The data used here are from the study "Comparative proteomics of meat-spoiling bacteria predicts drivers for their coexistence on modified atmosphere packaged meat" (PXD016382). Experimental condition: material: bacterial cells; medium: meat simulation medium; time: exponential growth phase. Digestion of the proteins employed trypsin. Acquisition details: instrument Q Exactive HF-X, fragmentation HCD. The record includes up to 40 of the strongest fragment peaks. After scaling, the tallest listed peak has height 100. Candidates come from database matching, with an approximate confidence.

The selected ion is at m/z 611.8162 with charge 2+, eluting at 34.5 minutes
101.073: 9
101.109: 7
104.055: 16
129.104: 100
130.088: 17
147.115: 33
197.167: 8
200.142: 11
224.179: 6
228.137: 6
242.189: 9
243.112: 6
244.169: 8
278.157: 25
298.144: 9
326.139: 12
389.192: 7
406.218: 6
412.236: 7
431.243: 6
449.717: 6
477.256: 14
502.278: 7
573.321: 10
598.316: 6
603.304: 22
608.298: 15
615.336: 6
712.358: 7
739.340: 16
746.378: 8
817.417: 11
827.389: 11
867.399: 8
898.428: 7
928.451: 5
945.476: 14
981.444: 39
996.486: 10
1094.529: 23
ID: KLNQMMAQMK, high, 99%
Modified residues: none | Precursor mass error: +12.0 ppm | Share of listed intensity explained: 81% | Backbone bonds with an ion: 9 of 9 | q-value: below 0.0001 | Observed mass: 1221.618 Da | Order not fixed by the main ion series: none
Identified fragments:
mz,ion
101.073,immonium Q
101.109,a_1
104.055,immonium M
129.104,y_1-H2O
130.088,y_1-NH3
147.115,y_1
200.142,int(LN-CO)
224.179,b_2-H2O
228.137,int(LN)
242.189,b_2
243.112,int(NQ)
278.157,y_2
389.192,y_3-NH3
406.218,y_3
477.256,y_4
598.316,b_5-NH3
603.304,prec-NH3++
608.298,y_5
615.336,b_5
739.340,y_6
746.378,b_6
817.417,b_7
867.399,y_7
928.451,b_8-NH3
945.476,b_8
981.444,y_8
1094.529,y_9